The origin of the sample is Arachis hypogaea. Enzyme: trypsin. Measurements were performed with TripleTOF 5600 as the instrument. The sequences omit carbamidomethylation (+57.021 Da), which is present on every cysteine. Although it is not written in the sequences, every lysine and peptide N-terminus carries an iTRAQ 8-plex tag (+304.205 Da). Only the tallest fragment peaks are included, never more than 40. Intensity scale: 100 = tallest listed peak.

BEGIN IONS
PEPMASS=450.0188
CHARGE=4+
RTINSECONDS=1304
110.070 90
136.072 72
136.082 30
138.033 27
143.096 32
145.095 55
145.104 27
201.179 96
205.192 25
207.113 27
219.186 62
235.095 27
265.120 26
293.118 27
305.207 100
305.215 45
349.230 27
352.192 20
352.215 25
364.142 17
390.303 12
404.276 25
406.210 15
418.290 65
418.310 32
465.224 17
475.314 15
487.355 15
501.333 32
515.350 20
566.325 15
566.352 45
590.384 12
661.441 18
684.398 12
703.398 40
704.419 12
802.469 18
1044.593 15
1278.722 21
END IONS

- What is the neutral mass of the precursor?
  1796.046 Da, where the mass equals 4 times (m/z − 1.00728).

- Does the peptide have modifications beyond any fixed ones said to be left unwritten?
  No, nothing to report.

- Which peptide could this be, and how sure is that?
  LTAYELVHDK (0.99)

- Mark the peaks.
  H immonium	110.07
a1	390.30
b1	418.29
b2-H2O	501.33
y2	566.35
b3	590.38
y3	703.40
y4	802.47
y6	1044.59
y8	1278.72

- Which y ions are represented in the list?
  y2, y3, y4, y6 and y8.

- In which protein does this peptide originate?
  Methylthioribose-1-phosphate isomerase (Ahy_A08g040718, A0A445C039), residues 247 to 256; the same sequence is also encoded elsewhere (other genes: 1).

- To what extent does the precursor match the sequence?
  The m/z should be 450.0146 in theory, so the error is +9.3 ppm.

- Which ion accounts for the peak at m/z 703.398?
  mz=703.398; ion=y3; description=the last 3 residues (HDK), charge 1+